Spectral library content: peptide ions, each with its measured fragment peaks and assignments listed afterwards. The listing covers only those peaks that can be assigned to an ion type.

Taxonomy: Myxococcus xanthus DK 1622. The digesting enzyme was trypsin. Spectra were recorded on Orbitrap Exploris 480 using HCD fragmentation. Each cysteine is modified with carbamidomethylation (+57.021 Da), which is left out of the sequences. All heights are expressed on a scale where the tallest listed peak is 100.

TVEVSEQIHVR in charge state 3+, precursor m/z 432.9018
868.463   100.0 "y7"; 411.247   49.0 "y3"; 434.736   48.8 "y7 2+"; 652.389   40.1 "y5"; 539.786   36.3 "y9-H2O 2+";
524.332   32.0 "y4"; 484.270   26.2 "y8 2+"; 548.792   21.3 "y9 2+"; 781.433   21.0 "y6"; 274.188   21.0 "y2";
391.220   9.8 "y6 2+"; 382.214   9.5 "y6-H2O 2+"; 345.142   8.8 "int SEQ"; 330.167   7.9 "b3"; 635.366   6.9 "y5-NH3";
318.188   6.7 "y5-NH3 2+"
Confidence in the match: secure

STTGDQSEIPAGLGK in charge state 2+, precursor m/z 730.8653
542.330   100.0 "y6"; 871.489   33.1 "y9"; 1171.595   17.6 "y12"; 655.414   15.7 "y7"; 272.124   12.3 "b3-H2O";
374.240   11.1 "y4"; 999.547   10.9 "y10"; 636.825   10.7 "y13 2+"; 1114.577   9.1 "y11"; 1272.646   8.5 "y13";
982.526   7.7 "y10-NH3"; 402.161   6.2 "int TGDQ"; 627.815   5.3 "y13-H2O 2+"; 462.183   5.2 "b5"
Confidence in the match: secure

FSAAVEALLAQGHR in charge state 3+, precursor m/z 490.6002
568.297   100.0 "y5"; 681.381   86.6 "y6"; 994.539   56.2 "y9"; 865.500   51.9 "y8"; 794.463   50.8 "y7";
497.259   47.6 "y4"; 369.198   35.6 "y3"; 288.135   26.0 "b3-H2O"; 618.344   24.0 "y12 2+"; 371.192   21.0 "int AAVE";
300.156   20.3 "int AVE"; 497.779   14.9 "y9 2+"; 547.313   13.7 "y10 2+"; 676.337   12.8 "b7"; 661.870   12.6 "y13 2+";
551.262   11.5 "y5-NH3"; 314.174   9.7 "int EAL"; 1093.617   9.6 "y10"
Confidence in the match: secure